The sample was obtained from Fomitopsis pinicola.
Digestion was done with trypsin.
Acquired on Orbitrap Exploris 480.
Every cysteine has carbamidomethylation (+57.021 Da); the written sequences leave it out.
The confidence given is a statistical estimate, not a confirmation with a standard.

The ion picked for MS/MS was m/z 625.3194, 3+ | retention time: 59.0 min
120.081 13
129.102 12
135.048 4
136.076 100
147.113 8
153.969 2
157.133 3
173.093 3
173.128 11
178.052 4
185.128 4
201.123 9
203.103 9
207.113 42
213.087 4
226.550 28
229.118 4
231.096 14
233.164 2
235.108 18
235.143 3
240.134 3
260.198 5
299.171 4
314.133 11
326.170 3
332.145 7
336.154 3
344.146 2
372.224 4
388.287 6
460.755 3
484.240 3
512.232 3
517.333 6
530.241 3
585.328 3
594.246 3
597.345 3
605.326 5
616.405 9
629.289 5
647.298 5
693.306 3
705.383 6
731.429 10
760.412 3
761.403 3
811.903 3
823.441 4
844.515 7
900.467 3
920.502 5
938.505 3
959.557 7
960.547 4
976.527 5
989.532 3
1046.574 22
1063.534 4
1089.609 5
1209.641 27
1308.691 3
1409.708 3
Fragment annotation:
129.10: y1-H2O
136.08: immonium Y
147.11: y1
173.09: int. AT
173.13: int. TV-CO
201.12: int. TV
203.10: int. TE-CO
207.11: a2
213.09: int. TE-H2O
229.12: int. DL
231.10: int. TE
235.11: b2
260.20: y2
314.13: int. TET-H2O
332.15: int. TET
336.15: b3
344.15: int. DLD
388.29: y3
517.33: y4
605.33: y10++
616.41: y5
647.30: b6-H2O
705.38: y12++
731.43: y6
811.90: y14-NH3++
844.52: y7
959.56: y8
1046.57: y9
1209.64: y10
1308.69: y11
Possible peptides:
1. YATETVYSDLDVEKLK (confidence 0.99)
PTMs: none
Chemical formula: C84H132N18O30
Error: +0.4 ppm
Neutral mass: 1872.936 Da